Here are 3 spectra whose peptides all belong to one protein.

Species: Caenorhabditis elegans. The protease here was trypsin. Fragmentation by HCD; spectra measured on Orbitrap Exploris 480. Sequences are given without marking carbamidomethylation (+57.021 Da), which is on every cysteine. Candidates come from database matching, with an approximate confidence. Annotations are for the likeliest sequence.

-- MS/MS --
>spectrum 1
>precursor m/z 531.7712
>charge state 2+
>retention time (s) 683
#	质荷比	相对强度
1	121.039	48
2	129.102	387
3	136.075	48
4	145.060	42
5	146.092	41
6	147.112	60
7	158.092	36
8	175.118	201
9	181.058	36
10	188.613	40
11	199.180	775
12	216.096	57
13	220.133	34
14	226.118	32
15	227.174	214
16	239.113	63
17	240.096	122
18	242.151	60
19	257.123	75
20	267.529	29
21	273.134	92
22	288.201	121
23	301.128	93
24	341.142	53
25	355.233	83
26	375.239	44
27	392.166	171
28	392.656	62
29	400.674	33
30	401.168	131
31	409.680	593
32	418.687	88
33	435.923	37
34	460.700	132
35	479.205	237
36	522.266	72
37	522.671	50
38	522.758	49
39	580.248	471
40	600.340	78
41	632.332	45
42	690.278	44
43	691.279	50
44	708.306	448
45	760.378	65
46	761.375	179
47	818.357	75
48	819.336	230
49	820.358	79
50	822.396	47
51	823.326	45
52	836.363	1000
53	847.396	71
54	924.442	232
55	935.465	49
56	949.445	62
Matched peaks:
  145.06 internal SG
  158.09 y1-NH3
  175.12 y1
  199.18 a2
  227.17 b2
  242.15 internal IQ
  257.12 internal QQ
  355.23 b3
  392.17 y3
  409.68 y7-H2O++
  418.69 y7++
  479.21 y4
  522.76 precursor-H2O++
  580.25 y5
  691.28 y6-NH3
  708.31 y6
  818.36 y7-H2O
  819.34 y7-NH3
  836.36 y7
  949.45 y8
Best match: LIQQTSGCR
Est. probability: 0.99

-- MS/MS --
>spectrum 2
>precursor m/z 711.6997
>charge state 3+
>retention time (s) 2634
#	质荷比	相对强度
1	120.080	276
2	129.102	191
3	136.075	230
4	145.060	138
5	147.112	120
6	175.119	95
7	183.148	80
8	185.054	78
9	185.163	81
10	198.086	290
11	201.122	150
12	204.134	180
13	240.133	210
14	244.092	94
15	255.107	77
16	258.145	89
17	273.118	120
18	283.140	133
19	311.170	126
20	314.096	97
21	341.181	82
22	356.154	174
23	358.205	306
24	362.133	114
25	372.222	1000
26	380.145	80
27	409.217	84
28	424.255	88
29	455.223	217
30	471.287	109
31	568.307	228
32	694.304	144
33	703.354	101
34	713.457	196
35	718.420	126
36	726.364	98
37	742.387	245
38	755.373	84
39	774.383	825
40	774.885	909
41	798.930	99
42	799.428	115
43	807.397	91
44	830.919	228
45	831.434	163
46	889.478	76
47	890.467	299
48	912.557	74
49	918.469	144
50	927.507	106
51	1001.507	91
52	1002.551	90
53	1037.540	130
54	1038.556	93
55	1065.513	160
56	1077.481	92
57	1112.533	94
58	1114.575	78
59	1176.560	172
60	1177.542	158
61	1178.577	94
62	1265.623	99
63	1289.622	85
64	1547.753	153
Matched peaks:
  120.08 F immonium
  129.10 y1-H2O
  136.08 Y immonium
  145.06 b2
  147.11 y1
  198.09 b3-H2O
  201.12 internal TV
  204.13 y2
  255.11 b4-H2O
  258.15 y3-NH3
  273.12 b4
  283.14 internal PGQ
  356.15 b5-H2O
  372.22 y4
  455.22 b6-H2O
  471.29 y5
  568.31 b7-H2O
  742.39 y14-CH4SO++
  755.37 y7
  774.38 y14++
  774.89 y14++ 13C
  798.93 y15-CH4SO++
  799.43 y15-CH4SO++ 13C
  830.92 y15++
  1001.51 y9-CH4SO
  1065.51 y9
  1178.58 y10
  1265.62 y11
  1547.75 y14
Best match: GSAGTVLPGQSIFYM[+15.9949]HVPAGK
Est. probability: 0.99

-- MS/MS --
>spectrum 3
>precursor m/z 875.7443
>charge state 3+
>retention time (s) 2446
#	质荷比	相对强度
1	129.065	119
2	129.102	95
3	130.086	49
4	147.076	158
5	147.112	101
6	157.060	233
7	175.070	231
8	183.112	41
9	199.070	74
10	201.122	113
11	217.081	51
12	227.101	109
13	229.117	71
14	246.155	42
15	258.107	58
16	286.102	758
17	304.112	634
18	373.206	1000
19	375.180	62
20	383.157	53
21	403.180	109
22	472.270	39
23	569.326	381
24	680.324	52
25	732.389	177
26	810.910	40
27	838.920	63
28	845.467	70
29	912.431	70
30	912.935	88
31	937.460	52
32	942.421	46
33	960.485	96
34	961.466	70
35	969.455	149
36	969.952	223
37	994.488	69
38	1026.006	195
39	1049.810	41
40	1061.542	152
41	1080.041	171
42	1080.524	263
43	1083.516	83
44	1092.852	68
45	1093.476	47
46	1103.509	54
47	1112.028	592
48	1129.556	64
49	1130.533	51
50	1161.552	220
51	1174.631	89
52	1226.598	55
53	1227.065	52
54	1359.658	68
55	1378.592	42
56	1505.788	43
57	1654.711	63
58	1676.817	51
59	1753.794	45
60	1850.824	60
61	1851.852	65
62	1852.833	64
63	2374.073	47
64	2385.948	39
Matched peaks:
  129.10 y1-H2O
  130.09 y1-NH3
  147.08 a2
  147.11 y1
  157.06 b2-H2O
  175.07 b2
  199.07 internal SE-H2O
  201.12 internal EV-CO
  217.08 internal SE
  227.10 internal PE
  229.12 internal EV
  286.10 b3-H2O
  304.11 b3
  373.21 y3
  403.18 b4
  472.27 y4
  569.33 y5
  732.39 y6
  838.92 y15++
  845.47 y7
  912.43 y16++
  912.94 y16++ 13C
  937.46 y17-CH4SO++
  960.49 y8
  969.46 y17++
  969.95 y17++ 13C
  1026.01 y18++
  1061.54 y9
  1083.52 y19++
  1103.51 y20-NH3++
  1112.03 y20++
  1129.56 y21-CH4SO++
  1161.55 y21++
  1174.63 y10
  1676.82 y15
Best match: SSEVGDLNM[+15.9949]GDSDKITDIYPVPEK
Est. probability: 0.99

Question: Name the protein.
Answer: K Homology domain-containing protein (fubl-2, Q23487).

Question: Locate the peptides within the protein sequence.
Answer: SSEVGDLNMGDSDKITDIYPVPEK (40-63), LIQQTSGCR (78-86), GSAGTVLPGQSIFYMHVPAGK (322-342).

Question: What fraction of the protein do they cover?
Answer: Coverage: 54 of 557 residues, 10%.